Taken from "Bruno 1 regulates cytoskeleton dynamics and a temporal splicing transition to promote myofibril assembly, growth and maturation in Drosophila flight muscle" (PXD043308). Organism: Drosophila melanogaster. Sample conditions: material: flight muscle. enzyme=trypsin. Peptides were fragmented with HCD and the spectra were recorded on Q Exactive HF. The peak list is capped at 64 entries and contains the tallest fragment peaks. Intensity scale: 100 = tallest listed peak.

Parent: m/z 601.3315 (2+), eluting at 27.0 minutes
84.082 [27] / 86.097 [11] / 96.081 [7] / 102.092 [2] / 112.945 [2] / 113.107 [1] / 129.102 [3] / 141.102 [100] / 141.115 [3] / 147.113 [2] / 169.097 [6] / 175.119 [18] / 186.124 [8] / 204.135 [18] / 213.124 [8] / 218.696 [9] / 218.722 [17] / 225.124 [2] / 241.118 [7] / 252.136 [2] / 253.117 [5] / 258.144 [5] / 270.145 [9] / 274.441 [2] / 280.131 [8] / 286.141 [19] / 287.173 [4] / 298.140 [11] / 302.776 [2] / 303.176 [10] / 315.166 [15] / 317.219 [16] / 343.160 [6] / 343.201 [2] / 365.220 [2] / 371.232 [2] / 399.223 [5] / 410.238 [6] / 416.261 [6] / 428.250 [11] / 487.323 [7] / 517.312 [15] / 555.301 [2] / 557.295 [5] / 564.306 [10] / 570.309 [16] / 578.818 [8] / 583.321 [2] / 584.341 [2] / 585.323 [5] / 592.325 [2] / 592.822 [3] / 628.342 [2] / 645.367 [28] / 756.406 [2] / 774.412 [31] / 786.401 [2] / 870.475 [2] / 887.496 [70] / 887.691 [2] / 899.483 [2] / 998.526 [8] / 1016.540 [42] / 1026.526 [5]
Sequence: K[+57.0215]ELEQTIQR (confidence 70%); or [+57.0215]-KELEQTIQR (confidence 15%)
The peaks do not settle the modification site.
Precursor neutral mass: 1200.648 Da
Fragment assignments (top candidate): 175.119 -> y1, 303.176 -> y2, 416.261 -> y3, 517.312 -> y4, 645.367 -> y5, 774.412 -> y6, 887.496 -> y7, 1016.540 -> y8, 315.166 -> b2, 428.250 -> b3, 557.295 -> b4, 786.401 -> b6, 899.483 -> b7, 628.342 -> y5-NH3, 756.406 -> y6-H2O, 870.475 -> y7-NH3, 998.526 -> y8-H2O, 298.140 -> b2-NH3, 410.238 -> b3-H2O, 270.145 -> b4-H2O++, 287.173 -> a2, 592.325 -> parent-H2O++, 592.822 -> parent-NH3++, 86.097 -> L/I immonium